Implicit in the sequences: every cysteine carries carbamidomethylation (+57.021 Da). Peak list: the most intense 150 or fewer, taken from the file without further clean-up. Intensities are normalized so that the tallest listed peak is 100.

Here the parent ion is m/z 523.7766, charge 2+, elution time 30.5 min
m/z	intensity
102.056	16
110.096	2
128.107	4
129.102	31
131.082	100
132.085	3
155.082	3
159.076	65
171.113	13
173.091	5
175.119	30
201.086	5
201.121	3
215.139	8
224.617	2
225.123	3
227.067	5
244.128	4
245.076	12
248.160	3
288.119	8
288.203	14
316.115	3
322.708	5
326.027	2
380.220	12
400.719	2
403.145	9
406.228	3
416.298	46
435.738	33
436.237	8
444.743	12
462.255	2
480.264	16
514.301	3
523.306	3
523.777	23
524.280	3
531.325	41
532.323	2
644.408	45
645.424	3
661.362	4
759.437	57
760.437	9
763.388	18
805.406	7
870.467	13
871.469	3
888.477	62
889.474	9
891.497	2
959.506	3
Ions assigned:
| m/z | ion |
|---|---|
| 102.056 | imm(E) |
| 131.082 | a2+ |
| 132.085 | a2+ M+1 |
| 159.076 | b2+ |
| 173.091 | int. AE-CO |
| 175.119 | y1+ |
| 201.086 | int. AE |
| 227.067 | int. ED-H2O |
| 244.128 | int. DK |
| 245.076 | int. ED |
| 288.119 | b3+ |
| 288.203 | y2+ |
| 316.115 | int. AED |
| 322.708 | y5++ |
| 380.220 | y6++ |
| 403.145 | b4+ |
| 416.298 | y3+ |
| 435.738 | y7-H2O++ |
| 436.237 | y7-H2O++ M+1 |
| 444.743 | y7++ |
| 480.264 | y8++ |
| 514.301 | y4-NH3+ |
| 523.777 | parent++ |
| 524.280 | parent++ M+1 |
| 531.325 | y4+ |
| 644.408 | y5+ |
| 759.437 | y6+ |
| 760.437 | y6+ M+1 |
| 870.467 | y7-H2O+ |
| 871.469 | y7-H2O+ M+1 |
| 888.477 | y7+ |
| 889.474 | y7+ M+1 |
| 959.506 | y8+ |
Proposed peptide: SAEDLDKLR
Confidence: 0.99
Theoretical neutral mass: 1045.5404 Da
Precursor neutral mass: 1045.539 Da
Stretches of unproven order: none

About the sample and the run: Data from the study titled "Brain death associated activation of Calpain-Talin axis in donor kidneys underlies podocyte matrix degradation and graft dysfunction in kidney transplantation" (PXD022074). Sampled organism(s): Homo sapiens. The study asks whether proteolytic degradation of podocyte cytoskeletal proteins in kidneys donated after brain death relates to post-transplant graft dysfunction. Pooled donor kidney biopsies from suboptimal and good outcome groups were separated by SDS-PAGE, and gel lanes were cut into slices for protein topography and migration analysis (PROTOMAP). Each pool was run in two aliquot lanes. Experimental condition: run type: fraction series; material: kidney cortex biopsy, pooled; fraction: gel slice 19. Protease used: trypsin. Data were collected on Q Exactive HF.